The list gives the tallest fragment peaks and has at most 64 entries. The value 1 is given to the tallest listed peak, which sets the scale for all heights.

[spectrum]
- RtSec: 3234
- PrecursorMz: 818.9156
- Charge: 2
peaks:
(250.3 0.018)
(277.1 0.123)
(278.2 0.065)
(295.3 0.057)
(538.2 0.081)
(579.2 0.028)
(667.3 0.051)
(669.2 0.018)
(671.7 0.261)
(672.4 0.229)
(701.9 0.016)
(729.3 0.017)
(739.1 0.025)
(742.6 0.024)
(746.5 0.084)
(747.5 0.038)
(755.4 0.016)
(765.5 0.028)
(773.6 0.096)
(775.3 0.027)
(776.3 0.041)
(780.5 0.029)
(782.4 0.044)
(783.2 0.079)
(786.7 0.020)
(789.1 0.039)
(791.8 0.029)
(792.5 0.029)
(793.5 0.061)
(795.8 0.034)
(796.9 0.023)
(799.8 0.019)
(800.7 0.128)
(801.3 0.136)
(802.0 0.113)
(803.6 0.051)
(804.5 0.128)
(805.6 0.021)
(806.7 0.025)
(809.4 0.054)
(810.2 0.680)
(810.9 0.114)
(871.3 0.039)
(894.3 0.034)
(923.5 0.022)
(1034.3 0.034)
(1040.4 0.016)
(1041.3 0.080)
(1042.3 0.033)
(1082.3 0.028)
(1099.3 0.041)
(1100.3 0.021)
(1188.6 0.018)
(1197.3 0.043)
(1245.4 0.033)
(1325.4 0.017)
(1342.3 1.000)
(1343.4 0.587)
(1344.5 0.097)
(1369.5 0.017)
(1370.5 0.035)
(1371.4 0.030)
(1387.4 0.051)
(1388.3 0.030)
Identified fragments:
- 538.2: y5+
- 667.3: y6+
- 780.5: y7+
- 894.3: y8+
- 1041.3: y9+
- 1342.3: y12+
- 671.7: y12++
- 1099.3: b9+
- 1387.4: b12+
- 277.1: b2-H2O+
- 579.2: b5-NH3+
- 1082.3: b9-NH3+
- 1369.5: b12-H2O+
- 1370.5: b12-NH3+
- 810.2: prec-H2O++
- 810.9: prec-NH3++
- 1042.3: y9+ iso1
- 1100.3: b9+ iso1
- 1343.4: y12+ iso1
- 1371.4: b12-NH3+ iso1
- 1388.3: b12+ iso1
Top candidate: C(cam)K(+6)PGFFNLESSNPK(+6)
Chance of being right: 99%
Calculated mass: 1635.8118 Da
Precursor error: +3.0 ppm
Species: Mus musculus
Observed mass: 1635.817 Da

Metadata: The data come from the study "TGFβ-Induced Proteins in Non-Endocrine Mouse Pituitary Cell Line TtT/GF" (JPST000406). Species: Mus musculus. Sample conditions: strain: TtT/GF; material: cultured cells; silac mix: vehicle (light) and SB431542 TGFβ receptor I inhibitor (heavy); fraction: fraction 18. Digestion enzyme: trypsin. Note that the instrument was LTQ Orbitrap. Low-resolution MS/MS; allow 0.5 m/z on fragment masses.